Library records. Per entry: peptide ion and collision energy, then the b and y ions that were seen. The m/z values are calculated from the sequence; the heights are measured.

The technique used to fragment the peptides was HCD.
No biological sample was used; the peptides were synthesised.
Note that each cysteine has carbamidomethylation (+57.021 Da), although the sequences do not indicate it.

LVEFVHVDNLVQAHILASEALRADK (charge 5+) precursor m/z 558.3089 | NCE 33
<213.160, 999> b2
<1073.595, 870> y10
<960.511, 766> y9
<889.474, 731> y8
<761.920, 686> y14^2+
<811.455, 658> y15^2+
<147.113, 649> y1
<662.373, 640> y12^2+
<673.399, 631> y6
<697.891, 441> y13^2+
<537.301, 420> y10^2+
<734.066, 408> y20^3+
<982.532, 373> y18^2+
<802.442, 359> y7
<1053.536, 318> b9
<602.362, 313> y5
<445.241, 311> y8^2+
<441.917, 293> y12^3+
<337.203, 283> y6^2+
<1186.679, 269> y11
<593.843, 263> y11^2+
<489.271, 250> b4
<489.278, 250> y4
<541.306, 248> y15^3+
<688.380, 212> y19^3+
<867.997, 153> y16^2+
<480.759, 151> y9^2+
<801.425, 151> b14^2+
<1323.738, 141> y12
<401.725, 139> y7^2+
<333.177, 117> y3
<342.202, 96> b3
<262.140, 91> y2

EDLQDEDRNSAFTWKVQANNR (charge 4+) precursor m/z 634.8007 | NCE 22
<684.328, 999> y17^3+
<632.333, 992> y10^2+
<558.799, 417> y9^2+
<727.014, 382> y18^3+
<667.852, 286> y11^2+
<645.986, 255> y16^3+
<602.971, 245> y15^3+
<764.709, 215> y19^3+
<245.077, 169> b2
<508.275, 165> y8^2+
<421.891, 161> y10^3+
<711.368, 74> y12^2+
<564.629, 65> y14^3+
<358.161, 50> b3
<803.051, 50> y20^3+
<701.369, 39> y6
<601.750, 37> b10^2+
<415.236, 36> y7^2+
<768.389, 35> y13^2+
<602.300, 34> y5
<637.268, 30> b11^2+
<474.242, 29> y4
<372.868, 25> y9^3+
<486.219, 25> b4
<601.246, 21> b5
<351.188, 20> y6^2+
<445.570, 16> y11^3+
<403.205, 15> y3
<474.581, 13> y12^3+
<558.234, 10> b9^2+
<829.464, 8> y7
<501.212, 7> b8^2+
<301.654, 7> y5^2+
<688.320, 6> b17^3+
<710.802, 6> b12^2+
<761.326, 5> b13^2+
<175.119, 5> y1
<512.595, 4> y13^3+

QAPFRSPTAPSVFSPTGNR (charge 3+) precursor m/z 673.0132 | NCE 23
<909.468, 999> y17^2+
<778.384, 569> y7
<531.272, 497> y10^2+
<544.284, 494> y5
<956.495, 351> b9
<631.316, 322> y6
<200.103, 195> b2
<1061.537, 177> y10
<272.646, 149> y5^2+
<737.378, 121> b14^2+
<964.485, 108> y9
<620.328, 82> b12^2+
<566.791, 75> y11^2+
<693.862, 74> b13^2+
<316.162, 59> y6^2+
<877.453, 31> y8
<570.793, 30> b11^2+
<885.458, 29> b8
<389.696, 28> y7^2+
<478.751, 26> b9^2+
<1239.648, 25> b12
<447.231, 23> y4

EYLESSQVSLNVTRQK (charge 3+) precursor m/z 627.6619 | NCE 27
<673.873, 999> y12^2+
<738.394, 982> y13^2+
<794.936, 567> y14^2+
<630.357, 230> y11^2+
<293.113, 119> b2
<945.548, 103> y8
<586.841, 60> y10^2+
<745.432, 57> y6
<522.812, 52> y9^2+
<473.277, 45> y8^2+
<532.320, 38> y4
<1044.616, 35> y9
<858.516, 30> y7
<147.113, 26> y1
<876.468, 26> y15^2+
<406.197, 19> b3
<631.389, 15> y5
<431.272, 11> y3
<275.171, 10> y2
<535.240, 8> b4
<429.761, 7> y7^2+
<1172.675, 6> y10
<373.219, 6> y6^2+
<216.140, 5> y3^2+
<1346.739, 4> y12
<266.664, 3> y4^2+

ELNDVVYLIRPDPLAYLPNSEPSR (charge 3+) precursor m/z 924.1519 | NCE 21
<1051.057, 999> y18^2+
<786.374, 819> y7
<1100.592, 808> y19^2+
<856.442, 660> y15^2+
<912.984, 564> y16^2+
<1264.661, 482> y22^2+
<969.526, 447> y17^2+
<243.134, 366> b2
<936.499, 311> b16^2+
<571.272, 281> b5
<670.341, 250> b6
<1062.521, 208> y9
<993.041, 176> b17^2+
<899.458, 167> y8
<393.691, 164> y7^2+
<778.391, 153> y14^2+
<1207.639, 146> y21^2+
<1150.126, 138> y20^2+
<854.967, 136> b15^2+
<472.204, 131> b4
<833.404, 126> b7
<1343.695, 125> y12
<608.340, 120> b10^2+
<946.488, 105> b8

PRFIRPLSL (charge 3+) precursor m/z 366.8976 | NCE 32
<132.102, 999> y1
<335.711, 855> b5^2+
<440.779, 786> b7^2+
<384.237, 669> b6^2+
<484.295, 543> b8^2+
<254.161, 437> b2
<219.134, 306> y2
<514.314, 190> b4
<401.230, 134> b3
<767.468, 104> b6
<201.118, 103> b3^2+
<670.415, 94> b5
<585.372, 48> y5

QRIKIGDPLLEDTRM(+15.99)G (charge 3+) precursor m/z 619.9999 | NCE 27
<406.243, 999> b7^2+
<511.311, 726> b9^2+
<837.377, 617> y7
<724.293, 609> y6
<811.478, 570> b7
<524.261, 538> y9^2+
<480.223, 383> y4
<1047.514, 330> y9
<689.888, 312> b12^2+
<567.853, 294> b10^2+
<595.250, 231> y5
<454.769, 137> b8^2+
<632.375, 113> b11^2+
<950.461, 98> y8
<526.346, 70> b4
<398.251, 63> b3
<696.452, 53> b6
<285.167, 50> b2
<1021.615, 45> b9
<419.192, 40> y7^2+
<639.430, 40> b5
<320.219, 30> b5^2+
<787.416, 23> y14^2+
<223.075, 20> y2
<348.729, 15> b6^2+
<379.176, 15> y3